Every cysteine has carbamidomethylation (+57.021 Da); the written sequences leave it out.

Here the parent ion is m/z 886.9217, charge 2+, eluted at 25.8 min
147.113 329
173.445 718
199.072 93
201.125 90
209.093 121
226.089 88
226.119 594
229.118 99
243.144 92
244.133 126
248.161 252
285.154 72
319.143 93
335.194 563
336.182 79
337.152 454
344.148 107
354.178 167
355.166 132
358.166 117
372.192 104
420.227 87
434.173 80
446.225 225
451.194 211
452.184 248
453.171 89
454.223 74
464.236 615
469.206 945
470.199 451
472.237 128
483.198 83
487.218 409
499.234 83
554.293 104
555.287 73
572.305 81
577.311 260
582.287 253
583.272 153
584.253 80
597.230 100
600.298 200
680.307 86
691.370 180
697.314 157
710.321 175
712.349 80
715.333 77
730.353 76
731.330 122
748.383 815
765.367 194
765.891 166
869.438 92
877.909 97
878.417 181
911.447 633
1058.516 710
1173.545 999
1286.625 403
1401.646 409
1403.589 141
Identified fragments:
y1: 147.11
y2: 248.16
y3: 335.19
y4: 464.24
y5: 577.31
y6: 691.37
y7: 748.38
y8: 911.45
y9: 1058.52
y10: 1173.55
y11: 1286.63
y12: 1401.65
y13^2+: 765.37
b3: 372.19
b4: 487.22
b5: 600.30
b6: 715.33
y4-18: 446.23
b3-18: 354.18
b3-17: 355.17
b4-18: 469.21
b5-18: 582.29
b5-17: 583.27
b6-18: 697.31
a5: 572.31
p-18^2+: 877.91
p-17^2+: 878.42
internal-DI-28: 201.13
internal-DI: 229.12
internal-NK: 243.14
internal-GNI: 285.15
internal-DID: 344.15
internal-KDID: 472.24
Suggested sequence: ENKDIDFYGNIESTK - high
Formula: C77H117N19O29; Theoretical neutral mass: 1771.8265 Da; Precursor error: +1.3 ppm; Intensity explained: 66%; Protein's organism: Fusobacterium nucleatum; Precursor neutral mass: 1771.829 Da; Order not fixed by the main ion series: E1-N2

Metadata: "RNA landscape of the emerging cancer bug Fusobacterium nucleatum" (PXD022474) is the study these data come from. Species sampled: Fusobacterium nucleatum subsp. nucleatum ATCC 23726. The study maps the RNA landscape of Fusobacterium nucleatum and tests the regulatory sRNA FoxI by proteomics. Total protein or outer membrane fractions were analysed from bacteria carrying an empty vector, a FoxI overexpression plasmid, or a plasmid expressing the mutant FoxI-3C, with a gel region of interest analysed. The sample: strain: ATCC 23726. Protease: trypsin. Acquired on Orbitrap Fusion with HCD.